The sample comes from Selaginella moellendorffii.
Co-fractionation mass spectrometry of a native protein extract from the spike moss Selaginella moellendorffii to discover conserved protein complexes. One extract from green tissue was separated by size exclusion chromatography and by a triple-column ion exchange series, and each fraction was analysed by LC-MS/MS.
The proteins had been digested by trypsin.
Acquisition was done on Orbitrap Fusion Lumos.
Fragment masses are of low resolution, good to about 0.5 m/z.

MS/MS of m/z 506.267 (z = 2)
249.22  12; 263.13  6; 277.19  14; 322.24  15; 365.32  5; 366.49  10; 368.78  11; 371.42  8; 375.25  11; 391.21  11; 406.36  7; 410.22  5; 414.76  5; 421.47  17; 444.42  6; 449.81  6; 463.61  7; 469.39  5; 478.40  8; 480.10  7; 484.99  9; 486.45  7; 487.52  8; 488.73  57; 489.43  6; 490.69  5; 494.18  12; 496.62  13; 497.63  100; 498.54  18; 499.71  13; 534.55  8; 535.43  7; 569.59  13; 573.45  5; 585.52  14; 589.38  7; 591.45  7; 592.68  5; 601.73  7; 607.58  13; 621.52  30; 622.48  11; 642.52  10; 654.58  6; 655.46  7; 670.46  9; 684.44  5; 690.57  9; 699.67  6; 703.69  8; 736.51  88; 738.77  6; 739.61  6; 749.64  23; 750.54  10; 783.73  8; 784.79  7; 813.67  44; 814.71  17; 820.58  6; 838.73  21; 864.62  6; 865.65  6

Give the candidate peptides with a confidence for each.
* FDQSLVFR, very high, 99%

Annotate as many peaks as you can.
{"prec-H2O++": 497.63, "y5": 621.52, "y6": 749.64, "y3": 421.47, "y2": 322.24, "y6++": 375.25, "y5 isotope": 622.48, "b3": 391.21, "y6 isotope": 750.54, "b6": 690.57, "y4": 534.55, "b4": 478.40, "b5": 591.45, "y7": 864.62, "b2": 263.13, "b7-NH3": 820.58, "b5-H2O": 573.45}

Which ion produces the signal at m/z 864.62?
m/z 864.62 = y7; the last 7 residues (DQSLVFR), charge 1+.